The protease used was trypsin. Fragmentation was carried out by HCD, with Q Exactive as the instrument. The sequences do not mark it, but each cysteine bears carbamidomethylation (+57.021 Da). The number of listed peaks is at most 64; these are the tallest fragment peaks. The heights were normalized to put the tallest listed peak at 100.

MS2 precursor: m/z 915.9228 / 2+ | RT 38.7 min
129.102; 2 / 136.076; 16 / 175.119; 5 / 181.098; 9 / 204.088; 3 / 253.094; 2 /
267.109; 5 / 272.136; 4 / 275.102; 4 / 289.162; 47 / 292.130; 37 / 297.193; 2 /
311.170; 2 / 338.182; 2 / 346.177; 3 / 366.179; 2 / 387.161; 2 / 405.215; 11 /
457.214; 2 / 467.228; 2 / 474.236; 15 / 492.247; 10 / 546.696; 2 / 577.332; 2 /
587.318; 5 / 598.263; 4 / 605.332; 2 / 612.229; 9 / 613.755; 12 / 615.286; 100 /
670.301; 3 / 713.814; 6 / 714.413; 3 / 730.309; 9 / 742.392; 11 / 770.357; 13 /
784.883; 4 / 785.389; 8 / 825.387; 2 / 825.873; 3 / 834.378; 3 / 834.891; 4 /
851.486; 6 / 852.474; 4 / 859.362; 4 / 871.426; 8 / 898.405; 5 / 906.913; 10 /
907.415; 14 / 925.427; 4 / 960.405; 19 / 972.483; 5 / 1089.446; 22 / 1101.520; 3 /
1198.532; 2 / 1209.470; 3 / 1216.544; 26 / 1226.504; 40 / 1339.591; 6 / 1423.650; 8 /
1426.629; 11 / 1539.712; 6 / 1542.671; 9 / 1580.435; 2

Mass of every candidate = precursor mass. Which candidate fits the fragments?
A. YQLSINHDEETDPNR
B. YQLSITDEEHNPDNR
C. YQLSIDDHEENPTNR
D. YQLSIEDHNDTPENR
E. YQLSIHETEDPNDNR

E.

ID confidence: 0.99
Fragment ions: 175.119 = y1, 289.162 = y2, 615.286 = y5, 730.309 = y6, 859.362 = y7, 960.405 = y8, 1089.446 = y9, 1226.504 = y10, 613.755 = y10++, 1339.591 = y11, 670.301 = y11++, 1426.629 = y12, 713.814 = y12++, 1539.712 = y13, 770.357 = y13++, 834.378 = y14++, 292.130 = b2, 405.215 = b3, 492.247 = b4, 605.332 = b5, 742.392 = b6, 871.426 = b7, 972.483 = b8, 1101.520 = b9, 1216.544 = b10, 1542.671 = b13, 272.136 = y2-NH3, 387.161 = y3-NH3, 598.263 = y5-NH3, 1209.470 = y10-NH3, 825.387 = y14-H2O++, 825.873 = y14-NH3++, 275.102 = b2-NH3, 474.236 = b4-H2O, 587.318 = b5-H2O, 1198.532 = b10-H2O, 577.332 = a5, 906.913 = precursor-H2O++, 907.415 = precursor-NH3++, 267.109 = int HE, 338.182 = int SIH, 467.228 = int SIHE, 136.076 = imm(Y)